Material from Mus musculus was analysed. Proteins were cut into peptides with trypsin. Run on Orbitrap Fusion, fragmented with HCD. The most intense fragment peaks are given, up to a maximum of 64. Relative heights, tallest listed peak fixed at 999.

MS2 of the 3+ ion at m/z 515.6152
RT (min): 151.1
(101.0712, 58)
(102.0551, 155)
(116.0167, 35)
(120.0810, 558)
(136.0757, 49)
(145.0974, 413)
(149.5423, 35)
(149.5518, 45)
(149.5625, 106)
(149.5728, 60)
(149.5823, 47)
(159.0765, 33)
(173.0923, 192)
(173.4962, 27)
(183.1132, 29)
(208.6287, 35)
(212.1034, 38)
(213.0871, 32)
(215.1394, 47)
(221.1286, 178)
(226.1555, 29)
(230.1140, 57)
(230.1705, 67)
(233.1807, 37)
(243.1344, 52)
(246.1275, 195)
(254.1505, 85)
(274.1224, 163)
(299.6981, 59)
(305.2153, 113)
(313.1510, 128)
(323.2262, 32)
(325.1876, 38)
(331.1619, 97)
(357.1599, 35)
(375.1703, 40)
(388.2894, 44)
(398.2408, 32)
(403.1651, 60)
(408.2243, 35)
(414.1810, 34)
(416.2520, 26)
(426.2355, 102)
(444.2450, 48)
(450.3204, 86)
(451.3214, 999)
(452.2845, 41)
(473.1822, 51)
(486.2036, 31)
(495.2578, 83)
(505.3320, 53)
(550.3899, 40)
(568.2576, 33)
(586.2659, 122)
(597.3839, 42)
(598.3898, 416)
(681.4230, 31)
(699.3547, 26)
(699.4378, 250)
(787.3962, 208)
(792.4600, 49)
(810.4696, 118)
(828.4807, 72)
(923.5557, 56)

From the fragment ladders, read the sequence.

The precursor at m/z 515.6152 with charge 3+ has a neutral mass of 1543.824 Da.

With water plus a proton (19.018) as the starting point, the y ladder from the C-terminus reads:
y1 451.3214: +432.3036 = K(+304.21)
y2 598.3898: +147.0684 = F
y3 699.4378: +101.0480 = T
y4 828.4807: +129.0429 = E
Interval from the last y ion to the full peptide (MH+): 716.35 = an unread stretch

b ions read from the N-terminal end; the starting point is a proton (1.007):
b2 173.0923: +172.0850 = a gap (could be A + T, in either order)
b3 230.1140: +57.0217 = G
b4 331.1619: +101.0479 = T
b5 444.2450: +113.0831 = L/I

The complement of y 828.4807 lies 273.11 from b 444.2450: a gap (could be C(+57.02) + L/I, or S + W, in either order)

That gives [gap 172.0850]GTL[gap 273.11]ETFK(tmtpro); these steps do not settle the rest. Read L as L or I.

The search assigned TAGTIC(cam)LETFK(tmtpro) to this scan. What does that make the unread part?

TA weighs 172.085, for the gap of 172.0850.
C(cam)L weighs 273.115, for the gap of 273.11.
Total: 1543.824 Da calculated, 1543.824 Da from the precursor.

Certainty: secure
Peak assignments: imm. E 102.06, imm. F 120.08, a2 145.10, int(GT) 159.08, b2 173.09, b3-H2O 212.10, int(TI) 215.14, b3 230.11, int(LE) 243.13, int(IC(cam)-CO) 246.13, int(IC(cam)) 274.12, y2²⁺ 299.70, intact tag 305.22, b4-H2O 313.15, b4 331.16, int(TIC(cam)-H2O) 357.16, int(TIC(cam)) 375.17, int(C(cam)LE) 403.17, a5 416.25, b5-H2O 426.24, b5 444.25, y1 451.32, b6-H2O 586.27, y2 598.39, y3-H2O 681.42, b7-H2O 699.35, y3 699.44, y4-H2O 810.47, y4 828.48, y5-H2O 923.56